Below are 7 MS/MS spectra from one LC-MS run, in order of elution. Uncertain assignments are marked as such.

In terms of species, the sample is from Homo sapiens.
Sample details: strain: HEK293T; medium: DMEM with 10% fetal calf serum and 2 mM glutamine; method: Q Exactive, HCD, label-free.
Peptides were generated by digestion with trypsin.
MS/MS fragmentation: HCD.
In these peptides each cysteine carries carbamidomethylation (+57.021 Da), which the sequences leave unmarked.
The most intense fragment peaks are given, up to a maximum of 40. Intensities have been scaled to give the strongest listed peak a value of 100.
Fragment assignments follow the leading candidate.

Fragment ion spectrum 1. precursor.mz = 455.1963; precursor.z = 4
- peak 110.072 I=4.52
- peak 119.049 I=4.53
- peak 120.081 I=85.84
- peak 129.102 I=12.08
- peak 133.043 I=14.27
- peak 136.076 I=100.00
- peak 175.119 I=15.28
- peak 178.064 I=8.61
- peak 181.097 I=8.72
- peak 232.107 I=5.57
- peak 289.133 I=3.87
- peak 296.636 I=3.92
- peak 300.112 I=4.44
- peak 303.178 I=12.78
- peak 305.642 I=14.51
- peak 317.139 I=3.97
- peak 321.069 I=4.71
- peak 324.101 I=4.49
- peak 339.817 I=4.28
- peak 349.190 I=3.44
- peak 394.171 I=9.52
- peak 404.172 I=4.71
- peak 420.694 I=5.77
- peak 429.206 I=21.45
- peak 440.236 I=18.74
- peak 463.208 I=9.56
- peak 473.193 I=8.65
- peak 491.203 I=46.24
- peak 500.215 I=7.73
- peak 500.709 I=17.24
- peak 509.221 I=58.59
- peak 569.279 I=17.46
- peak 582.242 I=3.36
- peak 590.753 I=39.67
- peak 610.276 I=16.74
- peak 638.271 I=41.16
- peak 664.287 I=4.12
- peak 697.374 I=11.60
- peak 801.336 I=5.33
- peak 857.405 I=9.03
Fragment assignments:
| m/z | ion |
|---|---|
| 110.072 | H immonium |
| 120.081 | F immonium |
| 133.043 | a1 |
| 136.076 | Y immonium |
| 175.119 | y1 |
| 289.133 | internal CK |
| 300.112 | b2-NH3 |
| 303.178 | y2 |
| 317.139 | b2 |
| 321.069 | internal CC |
| 324.101 | internal YC |
| 339.817 | y7^3 |
| 349.190 | y5^2 |
| 394.171 | y8^3 |
| 404.172 | b3 |
| 420.694 | y6-NH3^2 |
| 429.206 | y6^2 |
| 440.236 | y3 |
| 463.208 | a4 |
| 473.193 | b4-H2O |
| 491.203 | b4 |
| 500.215 | y7-H2O^2 |
| 500.709 | y7-NH3^2 |
| 509.221 | y7^2 |
| 569.279 | y4 |
| 582.242 | y8-NH3^2 |
| 590.753 | y8^2 |
| 610.276 | a5 |
| 638.271 | b5 |
| 664.287 | y9^2 |
| 697.374 | y5 |
| 801.336 | b6 |
| 857.405 | y6 |
Proposed sequence: CRSSFYCCKEHQR
Estimated confidence: confident, 99%
Not ruled out: none
Mods: only the fixed ones
Chemical formula: C73H112N26O23S3
Precursor error: +0.3 ppm
Source protein: Egl nine homolog 1 (EGLN1, Q9GZT9)

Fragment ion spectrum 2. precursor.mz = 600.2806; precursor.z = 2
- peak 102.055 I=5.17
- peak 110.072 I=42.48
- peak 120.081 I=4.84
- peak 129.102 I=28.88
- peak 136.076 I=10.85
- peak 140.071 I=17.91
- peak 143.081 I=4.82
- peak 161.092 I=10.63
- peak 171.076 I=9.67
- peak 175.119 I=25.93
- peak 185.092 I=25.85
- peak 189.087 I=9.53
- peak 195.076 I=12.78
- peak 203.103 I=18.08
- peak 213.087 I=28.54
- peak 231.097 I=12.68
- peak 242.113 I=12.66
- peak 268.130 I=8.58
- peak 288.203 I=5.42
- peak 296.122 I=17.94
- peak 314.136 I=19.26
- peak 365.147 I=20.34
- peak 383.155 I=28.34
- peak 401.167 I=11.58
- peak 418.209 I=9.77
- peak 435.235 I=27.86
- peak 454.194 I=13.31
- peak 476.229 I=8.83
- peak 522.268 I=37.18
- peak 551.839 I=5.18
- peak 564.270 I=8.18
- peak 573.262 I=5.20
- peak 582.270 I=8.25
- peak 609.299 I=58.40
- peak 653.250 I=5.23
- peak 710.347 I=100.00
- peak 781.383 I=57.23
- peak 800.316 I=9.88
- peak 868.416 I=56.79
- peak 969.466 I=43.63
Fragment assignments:
| m/z | ion |
|---|---|
| 102.055 | a1 |
| 136.076 | Y immonium |
| 161.092 | internal TS-CO |
| 171.076 | internal TS-H2O |
| 175.119 | y1 |
| 185.092 | internal SP |
| 189.087 | internal TS |
| 203.103 | a2 |
| 213.087 | b2-H2O |
| 231.097 | b2 |
| 314.136 | b3-H2O |
| 401.167 | b4-H2O |
| 418.209 | y3-NH3 |
| 435.235 | y3 |
| 476.229 | y9-H2O^2 |
| 522.268 | y4 |
| 609.299 | y5 |
| 710.347 | y6 |
| 781.383 | y7 |
| 868.416 | y8 |
| 969.466 | y9 |
Proposed sequence: ETTSATSSPYR
Estimated confidence: confident, 99%
Not ruled out: none
Mods: none
Chemical formula: C49H78N14O21
Precursor error: +0.0 ppm
Source protein: Hypoxia-inducible factor 1-alpha (HIF1A, Q16665)

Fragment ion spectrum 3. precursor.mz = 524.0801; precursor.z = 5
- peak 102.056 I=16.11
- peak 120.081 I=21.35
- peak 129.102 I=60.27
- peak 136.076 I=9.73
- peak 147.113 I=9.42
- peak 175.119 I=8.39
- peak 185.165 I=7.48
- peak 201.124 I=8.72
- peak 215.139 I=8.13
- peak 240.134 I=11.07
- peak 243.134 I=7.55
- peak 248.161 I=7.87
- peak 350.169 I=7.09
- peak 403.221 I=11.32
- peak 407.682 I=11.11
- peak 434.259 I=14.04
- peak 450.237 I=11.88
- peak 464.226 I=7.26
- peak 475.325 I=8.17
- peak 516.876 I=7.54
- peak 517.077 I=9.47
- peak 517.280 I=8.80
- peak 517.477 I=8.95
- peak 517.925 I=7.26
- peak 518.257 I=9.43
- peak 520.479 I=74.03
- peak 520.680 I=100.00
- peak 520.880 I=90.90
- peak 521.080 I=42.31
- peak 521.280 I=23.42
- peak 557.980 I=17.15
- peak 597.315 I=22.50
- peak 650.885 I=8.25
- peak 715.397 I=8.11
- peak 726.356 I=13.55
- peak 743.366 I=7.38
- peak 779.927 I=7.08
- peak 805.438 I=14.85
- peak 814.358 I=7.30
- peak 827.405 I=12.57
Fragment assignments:
| m/z | ion |
|---|---|
| 102.056 | a1 |
| 129.102 | y1-H2O |
| 147.113 | y1 |
| 201.124 | internal VT |
| 215.139 | internal LE-CO |
| 240.134 | b2-H2O |
| 243.134 | internal LE |
| 248.161 | y2 |
| 350.169 | b6-H2O^2 |
| 407.682 | b7-H2O^2 |
| 434.259 | y12^3 |
| 464.226 | b8-H2O^2 |
| 475.325 | y4 |
| 520.479 | prec-H2O^5 |
| 520.680 | prec-NH3^5 |
| 520.880 | prec-NH3^5 iso1 |
| 521.080 | prec-NH3^5 iso2 |
| 521.280 | prec-NH3^5 iso3 |
| 557.980 | y15^3 |
| 650.885 | y12^2 |
| 715.397 | y13^2 |
| 779.927 | y14^2 |
| 814.358 | b7-H2O |
Proposed sequence: EKEKSDDILEEGEKNLGNIKVTK
Estimated confidence: probable, 90%
Not ruled out: none
Mods: none
Chemical formula: C111H190N30O42
Precursor error: -0.5 ppm
Source protein: tRNA (guanine(27)-N(2))-dimethyltransferase (TRMT1L, Q7Z2T5)

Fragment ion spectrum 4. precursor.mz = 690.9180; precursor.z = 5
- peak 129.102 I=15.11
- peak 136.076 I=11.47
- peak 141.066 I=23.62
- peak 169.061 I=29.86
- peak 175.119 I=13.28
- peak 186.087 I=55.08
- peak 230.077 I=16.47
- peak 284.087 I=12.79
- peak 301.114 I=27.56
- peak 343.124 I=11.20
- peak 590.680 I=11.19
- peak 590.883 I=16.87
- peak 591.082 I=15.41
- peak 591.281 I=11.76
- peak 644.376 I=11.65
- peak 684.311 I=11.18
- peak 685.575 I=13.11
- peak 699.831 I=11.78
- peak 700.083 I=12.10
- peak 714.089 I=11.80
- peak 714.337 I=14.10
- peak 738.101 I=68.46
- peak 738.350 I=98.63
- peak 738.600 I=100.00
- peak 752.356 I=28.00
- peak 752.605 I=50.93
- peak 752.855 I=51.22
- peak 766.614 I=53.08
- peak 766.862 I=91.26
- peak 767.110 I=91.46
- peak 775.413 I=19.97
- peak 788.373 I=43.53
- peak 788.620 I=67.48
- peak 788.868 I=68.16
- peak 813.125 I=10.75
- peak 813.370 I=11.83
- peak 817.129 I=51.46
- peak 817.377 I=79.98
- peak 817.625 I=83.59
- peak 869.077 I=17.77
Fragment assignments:
| m/z | ion |
|---|---|
| 136.076 | Y immonium |
| 169.061 | b2-NH3 |
| 175.119 | y1 |
| 186.087 | b2 |
| 284.087 | b3-NH3 |
| 301.114 | b3 |
| 644.376 | y5 |
| 752.855 | y12-H2O^2 |
| 775.413 | y6 |
Proposed sequence: ANDSGGPGGPSPSERDRQYCELCGKMENLLR
Estimated confidence: possible, 60%
Not ruled out: none

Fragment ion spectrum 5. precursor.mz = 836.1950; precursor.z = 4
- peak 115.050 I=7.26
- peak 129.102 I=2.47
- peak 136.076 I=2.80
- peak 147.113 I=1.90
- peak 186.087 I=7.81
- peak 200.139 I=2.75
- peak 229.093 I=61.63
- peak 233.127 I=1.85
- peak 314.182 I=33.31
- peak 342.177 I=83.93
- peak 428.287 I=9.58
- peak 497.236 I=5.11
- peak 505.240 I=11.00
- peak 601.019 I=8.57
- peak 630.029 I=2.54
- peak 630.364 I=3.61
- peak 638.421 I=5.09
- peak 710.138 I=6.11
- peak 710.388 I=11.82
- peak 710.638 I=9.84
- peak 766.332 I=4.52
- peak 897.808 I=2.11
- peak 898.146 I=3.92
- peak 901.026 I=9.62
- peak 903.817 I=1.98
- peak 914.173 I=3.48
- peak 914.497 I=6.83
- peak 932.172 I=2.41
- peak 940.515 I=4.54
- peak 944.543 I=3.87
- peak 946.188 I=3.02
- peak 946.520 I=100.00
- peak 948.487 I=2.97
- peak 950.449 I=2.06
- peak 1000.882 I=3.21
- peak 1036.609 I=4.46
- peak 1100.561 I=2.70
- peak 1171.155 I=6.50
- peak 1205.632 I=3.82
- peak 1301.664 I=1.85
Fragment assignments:
| m/z | ion |
|---|---|
| 115.050 | b1 |
| 129.102 | y1-H2O |
| 136.076 | Y immonium |
| 147.113 | y1 |
| 186.087 | internal GQ |
| 229.093 | b2 |
| 314.182 | a3 |
| 342.177 | b3 |
| 428.287 | y4 |
| 497.236 | internal PPSNT |
| 505.240 | b4 |
| 601.019 | y18^3 |
| 630.029 | y19^3 |
| 630.364 | y19^3 iso1 |
| 638.421 | y6 |
| 901.026 | y18^2 |
| 944.543 | y19^2 |
| 946.520 | y29^3 |
| 1036.609 | y21^2 |
| 1171.155 | y24^2 |
Proposed sequence: [Carbamyl]-ANLYPPSNTPGDALSPGGGLRPNGQTKPLPALK
Estimated confidence: probable, 90%
Not ruled out: none
Mods: carbamylation on the N-terminus
Chemical formula: C147H237N43O46
Precursor error: -0.6 ppm
Source protein: Egl nine homolog 1 (EGLN1, Q9GZT9)

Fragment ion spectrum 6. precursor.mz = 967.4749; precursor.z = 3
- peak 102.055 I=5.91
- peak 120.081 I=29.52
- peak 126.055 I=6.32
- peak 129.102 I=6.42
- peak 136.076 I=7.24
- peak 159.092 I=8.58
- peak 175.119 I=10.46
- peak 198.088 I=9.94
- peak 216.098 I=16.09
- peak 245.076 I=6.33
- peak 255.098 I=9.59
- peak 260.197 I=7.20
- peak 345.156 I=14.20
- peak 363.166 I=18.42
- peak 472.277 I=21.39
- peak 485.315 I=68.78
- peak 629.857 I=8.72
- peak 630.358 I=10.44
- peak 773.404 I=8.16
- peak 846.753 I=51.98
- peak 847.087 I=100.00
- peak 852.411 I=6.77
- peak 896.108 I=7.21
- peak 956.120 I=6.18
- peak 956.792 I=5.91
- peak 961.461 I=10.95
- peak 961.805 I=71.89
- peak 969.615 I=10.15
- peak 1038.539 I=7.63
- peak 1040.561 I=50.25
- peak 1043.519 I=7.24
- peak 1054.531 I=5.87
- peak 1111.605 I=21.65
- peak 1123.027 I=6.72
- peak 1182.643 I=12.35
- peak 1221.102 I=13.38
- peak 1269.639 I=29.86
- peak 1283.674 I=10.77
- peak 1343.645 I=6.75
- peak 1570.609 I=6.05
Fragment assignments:
| m/z | ion |
|---|---|
| 120.081 | F immonium |
| 175.119 | y1 |
| 198.088 | b2-H2O |
| 216.098 | b2 |
| 345.156 | b3-H2O |
| 363.166 | b3 |
| 485.315 | y8^2 |
| 629.857 | y11^2 |
| 630.358 | y11^2 iso1 |
| 846.753 | y22^3 |
| 847.087 | y22^3 iso1 |
| 961.461 | prec-H2O^3 |
| 961.805 | prec-NH3^3 |
| 969.615 | y8 |
| 1123.027 | y19^2 |
| 1221.102 | y21^2 |
| 1269.639 | y22^2 |
Proposed sequence: QSFPPVCTHNMLDDSSDPILTTIRR
Estimated confidence: probable, 90%
Not ruled out: none
Mods: only the fixed ones
Chemical formula: C123H198N36O41S2
Precursor error: +2.5 ppm
Source protein: Glycogen [starch] synthase, muscle (GYS1, P13807)

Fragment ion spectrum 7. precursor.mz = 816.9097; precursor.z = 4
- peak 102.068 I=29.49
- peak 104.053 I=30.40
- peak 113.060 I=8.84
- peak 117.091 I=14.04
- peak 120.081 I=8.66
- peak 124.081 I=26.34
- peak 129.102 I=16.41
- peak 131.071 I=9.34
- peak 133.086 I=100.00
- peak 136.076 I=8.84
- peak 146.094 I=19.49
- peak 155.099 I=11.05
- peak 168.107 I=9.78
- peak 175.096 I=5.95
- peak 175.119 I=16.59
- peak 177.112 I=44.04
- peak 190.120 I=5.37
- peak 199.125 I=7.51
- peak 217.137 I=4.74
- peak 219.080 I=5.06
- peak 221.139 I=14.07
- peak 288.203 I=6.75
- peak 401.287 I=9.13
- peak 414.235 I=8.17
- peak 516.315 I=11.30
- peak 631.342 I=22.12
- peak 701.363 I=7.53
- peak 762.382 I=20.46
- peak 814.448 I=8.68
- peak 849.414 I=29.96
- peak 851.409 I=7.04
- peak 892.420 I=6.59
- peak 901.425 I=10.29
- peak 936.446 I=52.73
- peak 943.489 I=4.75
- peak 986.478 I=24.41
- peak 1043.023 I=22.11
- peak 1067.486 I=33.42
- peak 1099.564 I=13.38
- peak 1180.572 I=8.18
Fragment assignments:
| m/z | ion |
|---|---|
| 104.053 | M immonium |
| 175.119 | y1 |
| 219.080 | internal MS |
| 288.203 | y2 |
| 401.287 | y3 |
| 414.235 | b4 |
| 516.315 | y4 |
| 631.342 | y5 |
| 701.363 | b6 |
| 762.382 | y6 |
| 814.448 | b7 |
| 849.414 | y7 |
| 892.420 | b16-H2O^2 |
| 901.425 | b16^2 |
| 936.446 | y8 |
| 943.489 | b8 |
| 986.478 | b18^2 |
| 1043.023 | b19^2 |
| 1067.486 | y9 |
| 1099.564 | b20^2 |
| 1180.572 | y10 |
Proposed sequence: GDKITWIEGKEPGCETIGLLMSSMDDLIR
Estimated confidence: probable, 90%
Not ruled out: none
Mods: only the fixed ones
Chemical formula: C140H230N36O47S3
Precursor error: +6.8 ppm
Source protein: Egl nine homolog 1 (EGLN1, Q9GZT9)